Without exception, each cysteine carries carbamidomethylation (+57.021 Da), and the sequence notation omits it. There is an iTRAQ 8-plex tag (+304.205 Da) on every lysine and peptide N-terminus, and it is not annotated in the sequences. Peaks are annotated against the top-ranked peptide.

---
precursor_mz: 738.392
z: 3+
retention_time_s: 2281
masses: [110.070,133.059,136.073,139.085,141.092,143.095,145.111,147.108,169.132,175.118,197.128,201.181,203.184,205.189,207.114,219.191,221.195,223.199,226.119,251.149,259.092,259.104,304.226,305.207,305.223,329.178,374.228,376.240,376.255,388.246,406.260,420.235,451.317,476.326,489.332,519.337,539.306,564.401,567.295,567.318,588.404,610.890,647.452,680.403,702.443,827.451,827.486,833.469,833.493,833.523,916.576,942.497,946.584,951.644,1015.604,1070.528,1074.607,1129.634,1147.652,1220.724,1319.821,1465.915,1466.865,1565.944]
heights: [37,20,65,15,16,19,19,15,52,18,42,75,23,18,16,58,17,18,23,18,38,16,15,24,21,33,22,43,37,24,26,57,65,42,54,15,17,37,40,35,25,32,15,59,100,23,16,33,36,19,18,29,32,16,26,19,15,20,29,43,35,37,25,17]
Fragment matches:
451.317	y1
564.401	y2
420.235	b1
567.318	b2
680.403	b3
827.451	b4
942.497	b5
1070.528	b6
539.306	a2
136.073	Y immonium
Top candidate: DFIFDQSEAYEIK - 99%
Modified residues: only the fixed ones | Monoisotopic mass: 2212.1513 Da | Intensity explained: 21% | Backbone bonds with an ion: 8 of 12 | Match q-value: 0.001 | Observed mass: 2212.154 Da | Order not shown by the fragments: S7-E11

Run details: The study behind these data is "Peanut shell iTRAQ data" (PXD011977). The origin of the sample is Arachis hypogaea. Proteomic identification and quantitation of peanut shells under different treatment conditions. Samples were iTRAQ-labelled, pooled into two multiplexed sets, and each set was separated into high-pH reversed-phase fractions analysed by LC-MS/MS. Sample conditions: run type: fraction series; material: shell; extract: high-pH reversed-phase peptide fraction; itraq channels: mixed treatment conditions. Proteolysis was carried out with trypsin. The peptides were measured on TripleTOF 5600.